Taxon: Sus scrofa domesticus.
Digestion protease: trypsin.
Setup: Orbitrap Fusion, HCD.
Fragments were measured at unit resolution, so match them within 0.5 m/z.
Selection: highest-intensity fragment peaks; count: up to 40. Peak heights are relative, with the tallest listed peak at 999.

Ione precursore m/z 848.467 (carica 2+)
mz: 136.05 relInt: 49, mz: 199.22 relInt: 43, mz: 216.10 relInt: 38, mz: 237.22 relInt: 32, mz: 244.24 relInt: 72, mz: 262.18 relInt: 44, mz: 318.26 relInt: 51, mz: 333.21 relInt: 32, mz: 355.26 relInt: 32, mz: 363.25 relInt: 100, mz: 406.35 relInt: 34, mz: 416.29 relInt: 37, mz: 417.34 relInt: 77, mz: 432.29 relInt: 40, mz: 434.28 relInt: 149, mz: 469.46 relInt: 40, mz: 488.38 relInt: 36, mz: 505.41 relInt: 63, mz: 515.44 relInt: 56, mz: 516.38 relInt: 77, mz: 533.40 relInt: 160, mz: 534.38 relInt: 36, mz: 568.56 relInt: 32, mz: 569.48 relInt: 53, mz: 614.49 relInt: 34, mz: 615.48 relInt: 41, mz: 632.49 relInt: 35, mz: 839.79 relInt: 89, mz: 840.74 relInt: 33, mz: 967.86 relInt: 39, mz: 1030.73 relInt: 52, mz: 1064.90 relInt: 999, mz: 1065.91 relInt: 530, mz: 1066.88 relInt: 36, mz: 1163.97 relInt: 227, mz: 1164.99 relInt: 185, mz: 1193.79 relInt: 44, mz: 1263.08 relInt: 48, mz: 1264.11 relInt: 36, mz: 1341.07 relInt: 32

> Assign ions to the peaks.
y10 967.86, y11 +P 1064.90, y12 +V 1163.97, y13 +V 1263.08, b3 +TNM[+15.9949] 363.25, b4 +A 434.28, b5 +V 533.40, b6 +V 632.49, b2-NH3 199.22, b4-H2O 416.29, b4-NH3 417.34, b5-NH3 516.38, b6-H2O 614.49, b6-NH3 615.48, a4 406.35, a5 505.41, b5+i 534.38, y11+i 1065.91, y12+i 1164.99, y13+i 1264.11

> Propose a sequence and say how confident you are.
TNM[+15.9949]AVVPGAPVQGLVAR
Confidence in the match: 0.99

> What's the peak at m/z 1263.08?
m/z 1263.08 is assigned as y13, that is, the last 13 residues (VVPGAPVQGLVAR), charge 1+.

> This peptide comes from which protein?
Syndecan binding protein (SDCBP, A0A4X1SNY0), residues 68 to 84.

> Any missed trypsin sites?
No site was missed.

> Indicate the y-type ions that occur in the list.
y10, y11, y12 and y13.